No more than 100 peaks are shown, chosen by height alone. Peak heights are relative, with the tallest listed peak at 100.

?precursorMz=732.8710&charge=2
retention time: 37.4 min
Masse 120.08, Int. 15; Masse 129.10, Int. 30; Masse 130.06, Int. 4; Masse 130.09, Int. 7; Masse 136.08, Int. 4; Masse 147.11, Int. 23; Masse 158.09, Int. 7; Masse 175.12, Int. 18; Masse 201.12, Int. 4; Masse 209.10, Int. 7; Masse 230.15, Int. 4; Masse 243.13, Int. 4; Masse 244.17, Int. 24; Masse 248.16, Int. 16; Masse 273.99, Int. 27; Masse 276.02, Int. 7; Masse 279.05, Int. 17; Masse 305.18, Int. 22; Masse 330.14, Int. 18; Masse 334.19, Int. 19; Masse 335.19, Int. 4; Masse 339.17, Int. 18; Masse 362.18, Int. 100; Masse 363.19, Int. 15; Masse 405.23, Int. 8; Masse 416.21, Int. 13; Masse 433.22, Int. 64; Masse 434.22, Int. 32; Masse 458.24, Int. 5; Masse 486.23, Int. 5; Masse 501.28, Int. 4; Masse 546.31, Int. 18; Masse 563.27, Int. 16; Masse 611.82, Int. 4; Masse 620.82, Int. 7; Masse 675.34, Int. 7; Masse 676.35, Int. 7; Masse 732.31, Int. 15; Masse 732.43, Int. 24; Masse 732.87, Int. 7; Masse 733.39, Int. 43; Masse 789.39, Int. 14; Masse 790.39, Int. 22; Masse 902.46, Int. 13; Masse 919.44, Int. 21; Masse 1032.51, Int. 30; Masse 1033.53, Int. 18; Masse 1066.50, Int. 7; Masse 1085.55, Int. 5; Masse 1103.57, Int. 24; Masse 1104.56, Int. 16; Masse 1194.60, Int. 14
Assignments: 129.10 = y1-H2O | 130.09 = y1-NH3 | 147.11 = y1 | 209.10 = internal HA | 230.15 = y2-H2O | 243.13 = internal LE | 248.16 = y2 | 305.18 = y3 | 334.19 = a3 | 335.19 = a3 13C | 362.18 = b3 | 363.19 = b3 13C | 405.23 = a4 | 416.21 = y4-H2O | 433.22 = b4 | 434.22 = b4 13C | 546.31 = b5 | 563.27 = y5 | 611.82 = y11-H2O++ | 620.82 = y11++ | 675.34 = b6 | 732.87 = precursor++ | 789.39 = b7 | 790.39 = y7 | 902.46 = b8 | 919.44 = y8 | 1032.51 = y9 | 1085.55 = y10-H2O | 1103.57 = y10
Proposed sequence: [-17.0265]-QIHALENIEEGTK, probability 0.99
Mods: cyclisation to pyroglutamate on the N-terminus; Elemental formula: C63H101N17O23; Precursor error: +1.2 ppm; Explained intensity: 63%; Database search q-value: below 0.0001; Precursor neutral mass: 1463.727 Da

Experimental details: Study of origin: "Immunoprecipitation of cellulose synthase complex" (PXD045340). Source organism: Arabidopsis thaliana. Experimental condition: material: seedlings; genotype: expressing LTi6b-GFP; treatment: control bait LTi6b-GFP; time: 10 days old; extract: GFP-Trap immunoprecipitation, on-bead trypsin digest. Protease used: trypsin. Mass spectrometer Q Exactive, fragmentation HCD.